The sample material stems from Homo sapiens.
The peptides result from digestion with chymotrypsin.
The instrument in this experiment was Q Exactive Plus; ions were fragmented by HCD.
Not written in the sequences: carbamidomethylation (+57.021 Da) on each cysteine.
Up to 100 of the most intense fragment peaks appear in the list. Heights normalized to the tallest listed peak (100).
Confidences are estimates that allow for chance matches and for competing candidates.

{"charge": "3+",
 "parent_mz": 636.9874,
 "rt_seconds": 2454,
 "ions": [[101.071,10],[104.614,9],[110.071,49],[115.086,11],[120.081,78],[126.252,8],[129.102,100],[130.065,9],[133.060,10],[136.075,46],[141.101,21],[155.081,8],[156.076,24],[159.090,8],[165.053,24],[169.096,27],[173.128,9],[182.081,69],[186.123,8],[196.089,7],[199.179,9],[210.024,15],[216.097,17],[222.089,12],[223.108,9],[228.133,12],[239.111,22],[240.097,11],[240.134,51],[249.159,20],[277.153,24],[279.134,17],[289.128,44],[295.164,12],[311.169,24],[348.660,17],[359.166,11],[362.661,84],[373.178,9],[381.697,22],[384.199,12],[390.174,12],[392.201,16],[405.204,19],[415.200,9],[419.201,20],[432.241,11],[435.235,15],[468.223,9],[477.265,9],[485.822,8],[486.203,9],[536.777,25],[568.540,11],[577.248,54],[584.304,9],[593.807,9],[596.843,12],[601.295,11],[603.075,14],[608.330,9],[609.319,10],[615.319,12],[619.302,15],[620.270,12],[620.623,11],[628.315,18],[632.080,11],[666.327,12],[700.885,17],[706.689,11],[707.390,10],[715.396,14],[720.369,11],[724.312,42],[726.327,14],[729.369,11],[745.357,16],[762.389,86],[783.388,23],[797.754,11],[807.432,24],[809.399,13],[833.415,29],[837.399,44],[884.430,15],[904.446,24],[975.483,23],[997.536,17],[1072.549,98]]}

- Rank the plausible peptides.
  THSGGHFIPAAAPQRQAY, 0.99

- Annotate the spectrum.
  1072.549 [y(10)], 762.389 [y(6)], 362.661 [b(7)++], 120.081 [imm. F], 182.081 [y(1)], 577.248 [b(6)], 240.134 [int. PAA], 110.071 [imm. H], 136.075 [imm. Y], 837.399 [b(8)], 289.128 [b(6)++], 724.312 [b(7)], 833.415 [y(7)], 169.096 [int. PA], 536.777 [y(10)++], 311.169 [int. PAAA], 904.446 [y(8)], 975.483 [y(9)], 239.111 [b(2)], 381.697 [y(6)++], 141.101 [int. PA-CO], 419.201 [b(8)++], 745.357 [y(6)-NH3], 809.399 [a(8)], 101.071 [imm. Q], 373.178 [y(6)-NH3++]

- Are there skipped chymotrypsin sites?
  1 missed, following F7.

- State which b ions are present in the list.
  b2, b6, b7 and b8.

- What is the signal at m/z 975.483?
  m/z 975.483 represents y(9), namely the last 9 residues (AAAPQRQAY), charge 1+.